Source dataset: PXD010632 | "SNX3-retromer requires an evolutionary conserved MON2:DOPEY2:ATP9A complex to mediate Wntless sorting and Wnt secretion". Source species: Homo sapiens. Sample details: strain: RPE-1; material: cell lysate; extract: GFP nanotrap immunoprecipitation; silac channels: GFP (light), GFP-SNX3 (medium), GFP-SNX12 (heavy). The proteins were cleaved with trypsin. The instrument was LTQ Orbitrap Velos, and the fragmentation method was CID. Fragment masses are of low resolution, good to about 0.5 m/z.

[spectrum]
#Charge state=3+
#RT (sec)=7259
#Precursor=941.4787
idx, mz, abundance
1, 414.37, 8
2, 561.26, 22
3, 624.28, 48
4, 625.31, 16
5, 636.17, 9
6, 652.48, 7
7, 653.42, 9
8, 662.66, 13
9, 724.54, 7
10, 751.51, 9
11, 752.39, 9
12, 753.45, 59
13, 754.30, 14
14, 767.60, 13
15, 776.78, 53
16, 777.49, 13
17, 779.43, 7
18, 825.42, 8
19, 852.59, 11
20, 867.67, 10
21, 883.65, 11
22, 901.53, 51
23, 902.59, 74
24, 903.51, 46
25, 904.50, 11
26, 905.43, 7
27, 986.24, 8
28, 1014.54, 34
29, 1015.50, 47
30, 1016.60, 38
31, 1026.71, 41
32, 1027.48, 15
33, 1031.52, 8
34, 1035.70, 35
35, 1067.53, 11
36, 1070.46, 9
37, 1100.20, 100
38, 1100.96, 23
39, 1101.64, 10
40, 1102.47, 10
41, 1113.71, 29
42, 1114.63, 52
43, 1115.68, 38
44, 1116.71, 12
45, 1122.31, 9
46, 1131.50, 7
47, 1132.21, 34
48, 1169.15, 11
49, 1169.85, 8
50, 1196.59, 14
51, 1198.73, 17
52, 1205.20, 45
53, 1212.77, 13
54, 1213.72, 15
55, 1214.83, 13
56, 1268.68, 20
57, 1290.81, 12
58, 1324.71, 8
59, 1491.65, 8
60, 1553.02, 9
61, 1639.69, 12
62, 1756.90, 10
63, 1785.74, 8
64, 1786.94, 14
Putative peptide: DQAVFPQNGLVVSSVDVQSVEPVDQR(+10)
Confidence: probable
Could also be: none
Mods: a heavy SILAC label on R26; Elemental formula: C115[13C]6H194N30[15N]4O43; Calculated monoisotopic mass: 2821.4122 Da; Explained intensity: 34%; Protein match: Major vault protein (MVP, Q14764); Neutral mass: 2821.414 Da; Residues the ladder does not order: D1-V4, P6-L10, S13-V17, Q18-S19, P22-R26
Peaks accounted for: b4 414.37 | b5 561.26 | y5 624.28 | y5 isotope 625.31 | y6 753.45 | y6 isotope 754.30 | y7 852.59 | b19^2+ 986.24 | b20-H2O^2+ 1026.71 | b20^2+ 1035.70 | y9 1067.53 | b10 1070.46 | b21^2+ 1100.20 | y21^2+ 1131.50 | b11 1169.85 | y22^2+ 1205.20 | b12 1268.68